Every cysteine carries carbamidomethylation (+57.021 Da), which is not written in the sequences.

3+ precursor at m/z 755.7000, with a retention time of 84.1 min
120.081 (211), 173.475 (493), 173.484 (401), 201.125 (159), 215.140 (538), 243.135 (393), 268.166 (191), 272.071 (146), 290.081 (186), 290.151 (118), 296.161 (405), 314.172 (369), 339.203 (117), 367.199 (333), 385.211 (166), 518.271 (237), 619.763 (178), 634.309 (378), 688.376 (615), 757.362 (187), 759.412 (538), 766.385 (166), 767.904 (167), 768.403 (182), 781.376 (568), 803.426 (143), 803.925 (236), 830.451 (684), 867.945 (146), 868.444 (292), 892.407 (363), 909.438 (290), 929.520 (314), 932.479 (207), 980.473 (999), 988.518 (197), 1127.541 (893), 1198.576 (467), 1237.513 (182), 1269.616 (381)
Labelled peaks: 518.271 is y4, 688.376 is y6 +GI, 759.412 is y7 +A, 830.451 is y8 +A, 929.520 is y9 +V, 767.904 is y16^2, 803.426 is y17^2 +A, 867.945 is y18^2 +E, 988.518 is y20^2 +LQ, 290.081 is b2 +EC, 1237.513 is b12, 272.071 is b2-H2O, 768.403 is y16^2 iso1, 803.925 is y17^2 iso1, 868.444 is y18^2 iso1
Proposed sequence: ECLQEAGIGAADVVAAGITNQR plus a sodium ion in place of a proton (+21.982 Da), site not determined
P(correct): 40%
Could also be: none close
Measured neutral mass: 2264.078 Da

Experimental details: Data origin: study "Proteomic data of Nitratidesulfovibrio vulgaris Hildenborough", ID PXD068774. Species of origin: Nitratidesulfovibrio vulgaris str. Hildenborough. Conditions of this sample: strain: Hildenborough DSM 644; material: whole cell pellet; treatment: no sulfamethoxazole; dose: 0 µM; medium: hydrogen, acetate, sulfate; time: day 31, late stationary phase; extract: tryptic digest of crude extract. Digestion of the proteins employed trypsin. Mass spectrometer Orbitrap Fusion, fragmentation HCD.